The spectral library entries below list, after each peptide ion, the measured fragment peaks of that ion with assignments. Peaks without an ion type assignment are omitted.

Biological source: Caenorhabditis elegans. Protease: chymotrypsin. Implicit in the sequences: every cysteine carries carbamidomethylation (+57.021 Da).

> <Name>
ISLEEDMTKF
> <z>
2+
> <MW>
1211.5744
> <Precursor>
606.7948
Peak m/z | abundance | ion
--- | --- | ---
120.081 | 78 | F immonium
166.086 | 27 | y1
173.129 | 100 | a2
183.113 | 27 | b2-18
201.124 | 93 | b2
294.182 | 59 | y2
296.197 | 27 | b3-18
330.166 | 17 | internal SLE
348.123 | 14 | internal DMT
395.230 | 45 | y3
526.271 | 52 | y4
641.298 | 59 | y5
752.328 | 19 | y6-18
770.339 | 58 | y6
881.372 | 17 | y7-18
899.383 | 53 | y7
1012.465 | 30 | y8
1081.484 | 17 | y9-18
1099.499 | 78 | y9
Probability: 99%